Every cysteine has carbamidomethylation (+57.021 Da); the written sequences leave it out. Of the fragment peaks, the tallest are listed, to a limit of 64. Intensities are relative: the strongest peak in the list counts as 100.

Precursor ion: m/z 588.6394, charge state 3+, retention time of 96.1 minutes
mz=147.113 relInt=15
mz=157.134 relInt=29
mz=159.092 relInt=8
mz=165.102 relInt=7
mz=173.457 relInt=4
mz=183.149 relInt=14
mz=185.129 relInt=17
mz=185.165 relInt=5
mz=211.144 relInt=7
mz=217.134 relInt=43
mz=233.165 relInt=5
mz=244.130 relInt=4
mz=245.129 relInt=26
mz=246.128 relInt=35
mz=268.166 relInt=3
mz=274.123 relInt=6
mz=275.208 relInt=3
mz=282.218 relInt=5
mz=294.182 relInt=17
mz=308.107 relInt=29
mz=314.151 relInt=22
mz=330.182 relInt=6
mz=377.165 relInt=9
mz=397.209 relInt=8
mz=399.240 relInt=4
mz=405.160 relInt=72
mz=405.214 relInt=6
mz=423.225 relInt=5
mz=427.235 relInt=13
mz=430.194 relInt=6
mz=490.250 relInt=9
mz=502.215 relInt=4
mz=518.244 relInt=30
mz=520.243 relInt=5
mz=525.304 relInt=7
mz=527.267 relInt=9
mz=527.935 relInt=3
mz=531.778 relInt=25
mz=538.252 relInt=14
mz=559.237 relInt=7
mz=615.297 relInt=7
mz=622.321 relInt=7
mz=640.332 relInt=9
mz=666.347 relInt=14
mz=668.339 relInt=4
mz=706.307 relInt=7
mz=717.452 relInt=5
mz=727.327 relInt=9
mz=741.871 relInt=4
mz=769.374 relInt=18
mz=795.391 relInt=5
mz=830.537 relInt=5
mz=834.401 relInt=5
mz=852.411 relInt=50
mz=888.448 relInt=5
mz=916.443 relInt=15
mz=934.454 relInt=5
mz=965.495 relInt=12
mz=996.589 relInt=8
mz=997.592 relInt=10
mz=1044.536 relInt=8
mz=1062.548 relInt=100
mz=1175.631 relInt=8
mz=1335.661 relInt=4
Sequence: IAPFCIPIGEKDEFK (prob. 0.99)
Mods: only the fixed ones
Precursor mass error: -0.0 ppm
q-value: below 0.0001
Protein match: Elongation factor G (fusA, D5REM4)
Position in protein: 160-174
Taxon: Fusobacterium nucleatum
Measured neutral mass: 1762.896 Da
Residues whose order the peaks leave open: I1-A2
Fragment assignments: y1 147.113 | y2 294.182 | y3 423.225 | y4 538.252 | y5 666.347 | y6 795.391 | y7 852.411 | y8 965.495 | y9 1062.548 | y9(2+) 531.778 | y10 1175.631 | y11 1335.661 | y11(2+) 668.339 | y12(2+) 741.871 | y13(3+) 527.267 | b2 185.129 | y3-H2O 405.214 | y4-H2O 520.243 | y7-H2O 834.401 | y9-H2O 1044.536 | a2 157.134 | internal-PIG 268.166 | internal-PIGE 397.209 | internal-PFC 405.160 | internal-GEKD 430.194 | internal-EKDE 502.215 | internal-PFCI 518.244 | internal-PIGEK 525.304 | internal-PFCIP 615.297 | internal-PIGEKD 640.332

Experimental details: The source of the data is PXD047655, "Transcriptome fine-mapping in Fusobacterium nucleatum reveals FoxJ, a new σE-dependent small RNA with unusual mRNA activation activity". Sample source (organism): Fusobacterium nucleatum subsp. nucleatum ATCC 23726. Sample conditions: strain: ATCC 23726; material: cells; genome: NZ_CP028109.1. The peptides come from proteins digested with trypsin. Tandem mass spectra were obtained on Orbitrap Fusion by means of HCD fragmentation.